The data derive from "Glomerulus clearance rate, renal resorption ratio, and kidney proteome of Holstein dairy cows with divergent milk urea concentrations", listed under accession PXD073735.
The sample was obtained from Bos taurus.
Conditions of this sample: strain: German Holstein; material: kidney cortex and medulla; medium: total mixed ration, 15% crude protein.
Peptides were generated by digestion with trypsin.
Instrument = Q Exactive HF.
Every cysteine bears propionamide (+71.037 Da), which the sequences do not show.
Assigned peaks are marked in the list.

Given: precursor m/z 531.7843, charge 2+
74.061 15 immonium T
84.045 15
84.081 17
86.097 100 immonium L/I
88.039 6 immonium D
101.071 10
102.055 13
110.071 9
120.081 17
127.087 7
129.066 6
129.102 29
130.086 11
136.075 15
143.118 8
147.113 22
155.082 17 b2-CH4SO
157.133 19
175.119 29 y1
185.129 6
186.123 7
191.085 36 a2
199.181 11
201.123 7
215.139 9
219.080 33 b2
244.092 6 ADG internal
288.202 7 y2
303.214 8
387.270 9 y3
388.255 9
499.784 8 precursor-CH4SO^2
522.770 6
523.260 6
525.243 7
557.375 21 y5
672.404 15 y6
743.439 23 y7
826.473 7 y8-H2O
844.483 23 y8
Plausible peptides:
1. M(ox)ATADGLVLR - 99%
Modifications: oxidation on M1
Chemical formula: C44H79N13O15S
Share of listed intensity explained: 56%
Protein: Neutral alpha-glucosidase AB (GANAB, F1N6Y1)
Position in protein: 603-612
Protein's organism: Bos taurus
Observed mass: 1061.554 Da
Specificity: one end was not made by the enzyme
Residues the ladder does not order: M1-A2, G6-L7